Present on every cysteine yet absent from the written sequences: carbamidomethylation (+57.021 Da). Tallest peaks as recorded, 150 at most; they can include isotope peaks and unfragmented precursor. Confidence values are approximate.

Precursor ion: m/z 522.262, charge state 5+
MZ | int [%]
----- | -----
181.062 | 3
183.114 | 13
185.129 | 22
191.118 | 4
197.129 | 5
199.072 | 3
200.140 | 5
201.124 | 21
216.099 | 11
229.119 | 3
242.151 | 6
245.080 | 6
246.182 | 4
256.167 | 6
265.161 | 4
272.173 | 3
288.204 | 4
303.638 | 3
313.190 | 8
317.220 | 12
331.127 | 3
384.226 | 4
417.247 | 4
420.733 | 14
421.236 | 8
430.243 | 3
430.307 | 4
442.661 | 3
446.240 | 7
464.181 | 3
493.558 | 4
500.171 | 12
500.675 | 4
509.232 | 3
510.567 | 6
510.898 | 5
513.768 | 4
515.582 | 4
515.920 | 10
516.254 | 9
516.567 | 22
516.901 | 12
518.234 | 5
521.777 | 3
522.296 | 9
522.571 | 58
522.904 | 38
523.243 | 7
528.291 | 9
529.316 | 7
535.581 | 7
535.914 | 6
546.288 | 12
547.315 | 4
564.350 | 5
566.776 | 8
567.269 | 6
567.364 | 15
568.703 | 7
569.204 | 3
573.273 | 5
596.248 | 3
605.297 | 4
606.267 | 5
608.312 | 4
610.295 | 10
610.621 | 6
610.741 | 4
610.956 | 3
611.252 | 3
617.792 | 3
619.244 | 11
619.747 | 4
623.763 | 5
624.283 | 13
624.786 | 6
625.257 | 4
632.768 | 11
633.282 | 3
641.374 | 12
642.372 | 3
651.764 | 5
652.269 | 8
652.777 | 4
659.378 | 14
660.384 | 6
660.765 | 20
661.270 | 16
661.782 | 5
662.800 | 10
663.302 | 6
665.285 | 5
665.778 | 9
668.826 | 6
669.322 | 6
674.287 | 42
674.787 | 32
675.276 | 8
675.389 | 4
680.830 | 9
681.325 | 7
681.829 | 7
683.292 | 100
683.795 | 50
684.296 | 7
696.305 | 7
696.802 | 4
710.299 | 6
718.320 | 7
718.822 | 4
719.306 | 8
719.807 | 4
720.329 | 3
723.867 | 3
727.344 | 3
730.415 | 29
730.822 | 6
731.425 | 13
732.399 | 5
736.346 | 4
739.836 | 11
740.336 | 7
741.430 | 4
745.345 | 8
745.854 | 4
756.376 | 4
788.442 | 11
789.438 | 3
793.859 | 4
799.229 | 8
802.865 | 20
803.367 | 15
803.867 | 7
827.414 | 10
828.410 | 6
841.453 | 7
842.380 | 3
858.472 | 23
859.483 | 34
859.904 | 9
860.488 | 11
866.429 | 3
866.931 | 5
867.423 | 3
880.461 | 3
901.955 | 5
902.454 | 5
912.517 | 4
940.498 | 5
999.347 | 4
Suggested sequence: KLGFTQSQIDEIDHDYERDGLK
Posterior probability: 90%
Modified residues: none; Chemical formula: C113H175N31O40; Calculated monoisotopic mass: 2606.2613 Da; Explained intensity: 12%; Bond coverage: 10 of 21; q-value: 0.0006; Order taken from the database: K1-T5, S7-Q8, H14-D15, Y16-D19, G20-K22
What each peak is:
| m/z | ion |
|---|---|
| 317.220 | y3 |
| 880.461 | y7 |
| 566.776 | y9++ |
| 624.283 | y10++ |
| 680.830 | y11++ |
| 745.345 | y12++ |
| 802.865 | y13++ |
| 535.581 | y13+++ |
| 573.273 | y14+++ |
| 547.315 | b5 |
| 675.389 | b6 |
| 736.346 | y12-H2O++ |
| 793.859 | y13-H2O++ |
| 529.316 | b5-H2O |
| 265.161 | b5-H2O++ |
| 535.914 | y13+++ isotope |
| 624.786 | y10++ isotope |
| 681.325 | y11++ isotope |
| 681.829 | y11++ 2nd isotope |
| 745.854 | y12++ isotope |
| 803.367 | y13++ isotope |
| 803.867 | y13++ 2nd isotope |
Probably mixed in: AIAFLQQPR (2+), giving b2 185.129, b3 256.167, y2 272.173, y4 528.291, y5 641.374, y6 788.442, y7 859.483

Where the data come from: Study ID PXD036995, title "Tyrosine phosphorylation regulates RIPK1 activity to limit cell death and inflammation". Sample source (organism): Homo sapiens. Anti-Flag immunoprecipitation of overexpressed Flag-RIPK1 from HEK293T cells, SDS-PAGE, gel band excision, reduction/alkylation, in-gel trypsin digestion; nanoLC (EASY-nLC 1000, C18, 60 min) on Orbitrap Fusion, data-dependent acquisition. The protease used was trypsin. The peptide ions were fragmented by HCD; the mass spectrometer was Orbitrap Fusion.